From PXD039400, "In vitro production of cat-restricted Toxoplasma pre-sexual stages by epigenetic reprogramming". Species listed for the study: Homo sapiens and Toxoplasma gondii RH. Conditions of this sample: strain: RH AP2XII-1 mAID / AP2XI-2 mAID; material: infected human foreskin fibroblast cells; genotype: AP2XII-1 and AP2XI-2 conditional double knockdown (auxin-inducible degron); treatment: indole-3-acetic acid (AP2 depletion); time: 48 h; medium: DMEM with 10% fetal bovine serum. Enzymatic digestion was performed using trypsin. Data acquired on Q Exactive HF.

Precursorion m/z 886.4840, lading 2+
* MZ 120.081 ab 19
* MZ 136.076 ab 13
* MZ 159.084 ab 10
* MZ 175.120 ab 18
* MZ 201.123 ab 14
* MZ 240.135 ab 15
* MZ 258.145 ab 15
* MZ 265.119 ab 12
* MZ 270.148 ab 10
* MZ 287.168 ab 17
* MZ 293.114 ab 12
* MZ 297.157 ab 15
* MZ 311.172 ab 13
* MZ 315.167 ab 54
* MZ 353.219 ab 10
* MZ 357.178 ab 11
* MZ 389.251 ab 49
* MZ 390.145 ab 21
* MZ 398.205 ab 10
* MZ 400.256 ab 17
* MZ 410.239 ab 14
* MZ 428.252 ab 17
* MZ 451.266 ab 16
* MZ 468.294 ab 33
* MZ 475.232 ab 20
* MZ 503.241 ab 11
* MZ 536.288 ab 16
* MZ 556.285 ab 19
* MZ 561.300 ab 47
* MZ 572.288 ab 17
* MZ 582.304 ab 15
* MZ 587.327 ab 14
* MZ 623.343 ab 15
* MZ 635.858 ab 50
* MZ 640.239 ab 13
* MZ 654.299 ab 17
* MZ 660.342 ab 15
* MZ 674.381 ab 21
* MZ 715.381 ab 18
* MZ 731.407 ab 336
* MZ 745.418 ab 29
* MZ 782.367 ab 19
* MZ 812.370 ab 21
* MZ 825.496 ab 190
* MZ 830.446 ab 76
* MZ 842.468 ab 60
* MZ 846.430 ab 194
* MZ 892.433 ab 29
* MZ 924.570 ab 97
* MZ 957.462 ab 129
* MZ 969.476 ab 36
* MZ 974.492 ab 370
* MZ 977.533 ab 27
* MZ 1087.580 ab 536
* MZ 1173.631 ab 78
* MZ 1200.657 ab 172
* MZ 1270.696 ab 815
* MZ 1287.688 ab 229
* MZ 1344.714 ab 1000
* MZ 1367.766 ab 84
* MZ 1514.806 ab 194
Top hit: SAVGIGSLLQDGIGDTLR
P(correct): 99%
Modifications: none
Formula: C75H130N22O27
Precursor mass error: +3.3 ppm
Cleavages seen: 13 of 17
Organism: Toxoplasma gondii
Peak identities:
1344.714: y(13)
1087.580: y(10)
974.492: y(9)
731.407: y(7)
1287.688: y(12)
1514.806: y(15)
846.430: y(8)
1200.657: y(11)
957.462: y(9)-NH3
315.167: b(4)
389.251: y(3)
561.300: y(5)
674.381: y(6)
175.120: y(1)
400.256: a(5)
428.252: b(5)
258.145: b(3)
240.135: b(3)-H2O
297.157: b(4)-H2O
410.239: b(5)-H2O
201.123: internal SL
357.178: internal LQD